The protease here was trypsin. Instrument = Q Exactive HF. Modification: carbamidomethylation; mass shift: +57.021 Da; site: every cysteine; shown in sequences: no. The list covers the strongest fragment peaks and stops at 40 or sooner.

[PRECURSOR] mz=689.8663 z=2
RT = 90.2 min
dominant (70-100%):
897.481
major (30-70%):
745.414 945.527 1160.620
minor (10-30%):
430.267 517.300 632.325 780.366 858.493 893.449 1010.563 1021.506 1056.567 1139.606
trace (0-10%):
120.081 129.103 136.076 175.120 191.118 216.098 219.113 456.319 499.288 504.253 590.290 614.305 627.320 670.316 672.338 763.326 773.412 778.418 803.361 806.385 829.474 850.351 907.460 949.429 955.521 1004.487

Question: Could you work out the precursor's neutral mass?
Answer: 1377.718 Da [(m/z − 1.00728) × 2].

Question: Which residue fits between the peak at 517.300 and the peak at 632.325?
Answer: Delta = 115.025; match: aspartate (D) (residue mass 115.027).

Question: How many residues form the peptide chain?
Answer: The peptide has 13 residues.

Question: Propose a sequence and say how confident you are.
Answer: AFSQSLLDSPSVK, probability 0.99

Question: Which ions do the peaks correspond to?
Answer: y9 = 945.527, y7 = 745.414, y11 = 1160.620, y8 = 858.493, y6 = 632.325, y5 = 517.300, y4 = 430.267, y10-NH3 = 1056.567, a2 = 191.118, imm(F) = 120.081, y1-H2O = 129.103, b2 = 219.113, SQ internal = 216.098, y5-H2O = 499.288

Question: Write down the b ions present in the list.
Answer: b2.